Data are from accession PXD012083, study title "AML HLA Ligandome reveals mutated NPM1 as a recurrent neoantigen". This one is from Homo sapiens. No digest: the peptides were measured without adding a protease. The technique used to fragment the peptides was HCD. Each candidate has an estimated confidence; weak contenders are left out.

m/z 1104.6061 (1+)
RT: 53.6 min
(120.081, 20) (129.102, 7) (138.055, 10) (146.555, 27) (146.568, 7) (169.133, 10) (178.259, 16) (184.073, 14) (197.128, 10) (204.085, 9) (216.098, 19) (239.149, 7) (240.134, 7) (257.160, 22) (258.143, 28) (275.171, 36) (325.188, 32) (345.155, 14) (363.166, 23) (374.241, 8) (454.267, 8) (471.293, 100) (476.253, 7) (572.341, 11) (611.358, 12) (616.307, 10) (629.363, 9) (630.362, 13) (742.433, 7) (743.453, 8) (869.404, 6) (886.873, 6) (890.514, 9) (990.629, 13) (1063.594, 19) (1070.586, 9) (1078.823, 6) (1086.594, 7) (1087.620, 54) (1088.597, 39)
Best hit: NTFLGTPVQK
Probability: 99%
Mods: none
Molecular formula: C50H81N13O15
Precursor error: +1.2 ppm
Matched intensity: 47%
Backbone bonds with an ion: 7 of 9
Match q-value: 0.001
Organism: Homo sapiens
Neutral mass: 1103.599 Da
Order not fixed by the main ion series: N1-T2, Q9-K10
Ion assignments:
120.08: Imm-F
129.10: y1-H2O
216.10: b2
257.16: y2-H2O
275.17: y2
325.19: internal PVQ
363.17: b3
374.24: y3
471.29: y4
476.25: b4
572.34: y5
611.36: y6-H2O
616.31: b6-H2O
629.36: y6
1086.59: prec-H2O